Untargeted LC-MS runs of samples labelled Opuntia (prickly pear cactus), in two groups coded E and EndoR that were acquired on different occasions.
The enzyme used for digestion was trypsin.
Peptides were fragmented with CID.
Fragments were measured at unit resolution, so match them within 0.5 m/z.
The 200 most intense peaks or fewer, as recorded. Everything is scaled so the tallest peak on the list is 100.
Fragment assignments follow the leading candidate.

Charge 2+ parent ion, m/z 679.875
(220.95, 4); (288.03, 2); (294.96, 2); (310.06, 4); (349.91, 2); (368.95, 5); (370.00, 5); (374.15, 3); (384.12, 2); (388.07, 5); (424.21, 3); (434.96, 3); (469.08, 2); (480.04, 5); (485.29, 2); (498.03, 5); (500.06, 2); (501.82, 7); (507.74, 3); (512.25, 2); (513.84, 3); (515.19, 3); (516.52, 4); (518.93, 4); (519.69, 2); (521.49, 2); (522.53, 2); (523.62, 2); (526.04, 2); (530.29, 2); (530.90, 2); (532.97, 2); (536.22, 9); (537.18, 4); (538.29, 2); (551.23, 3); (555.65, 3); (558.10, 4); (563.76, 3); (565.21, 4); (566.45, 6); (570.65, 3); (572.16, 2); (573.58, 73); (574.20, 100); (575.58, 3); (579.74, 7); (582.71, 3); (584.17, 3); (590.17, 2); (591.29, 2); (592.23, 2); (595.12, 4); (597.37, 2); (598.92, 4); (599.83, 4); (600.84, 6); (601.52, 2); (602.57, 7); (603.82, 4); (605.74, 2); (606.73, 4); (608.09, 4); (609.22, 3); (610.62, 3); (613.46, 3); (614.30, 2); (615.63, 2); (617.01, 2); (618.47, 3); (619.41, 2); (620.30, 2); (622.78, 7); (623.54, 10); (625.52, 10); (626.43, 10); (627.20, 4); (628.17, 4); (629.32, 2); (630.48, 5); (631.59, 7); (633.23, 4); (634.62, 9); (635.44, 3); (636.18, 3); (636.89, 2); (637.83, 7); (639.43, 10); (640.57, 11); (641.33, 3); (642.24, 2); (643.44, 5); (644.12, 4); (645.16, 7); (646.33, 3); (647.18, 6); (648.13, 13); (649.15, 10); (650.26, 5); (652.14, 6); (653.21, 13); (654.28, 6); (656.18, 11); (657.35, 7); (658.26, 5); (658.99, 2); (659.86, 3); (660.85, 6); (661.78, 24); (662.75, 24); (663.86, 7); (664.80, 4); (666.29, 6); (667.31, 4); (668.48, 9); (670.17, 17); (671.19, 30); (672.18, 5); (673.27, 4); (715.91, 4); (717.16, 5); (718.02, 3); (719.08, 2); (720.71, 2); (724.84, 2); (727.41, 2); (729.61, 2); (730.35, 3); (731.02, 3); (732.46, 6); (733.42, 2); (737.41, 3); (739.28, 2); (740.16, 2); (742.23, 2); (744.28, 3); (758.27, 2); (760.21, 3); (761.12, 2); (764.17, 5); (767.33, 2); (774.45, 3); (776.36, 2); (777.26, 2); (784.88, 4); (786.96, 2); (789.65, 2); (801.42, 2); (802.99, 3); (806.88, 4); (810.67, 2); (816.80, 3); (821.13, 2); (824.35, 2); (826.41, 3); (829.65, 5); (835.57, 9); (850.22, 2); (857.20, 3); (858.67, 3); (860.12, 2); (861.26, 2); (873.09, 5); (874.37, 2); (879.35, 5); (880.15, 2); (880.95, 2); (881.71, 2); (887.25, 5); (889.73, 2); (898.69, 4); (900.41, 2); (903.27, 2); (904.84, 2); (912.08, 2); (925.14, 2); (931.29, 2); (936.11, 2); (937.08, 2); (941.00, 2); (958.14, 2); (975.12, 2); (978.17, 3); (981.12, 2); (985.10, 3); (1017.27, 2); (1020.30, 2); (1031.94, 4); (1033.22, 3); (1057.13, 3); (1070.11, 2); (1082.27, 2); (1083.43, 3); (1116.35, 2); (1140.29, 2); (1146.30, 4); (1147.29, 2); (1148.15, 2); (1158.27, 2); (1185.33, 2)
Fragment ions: y3 +AQR at 374.15, y10 2+ at 574.20, prec-H2O 2+ at 671.19
Hits:
* VIPAVDYVQAQR | 98%
Modifications: none; Formula: C61H99N17O18; Calculated monoisotopic mass: 1357.7354 Da; Intensity explained: 14%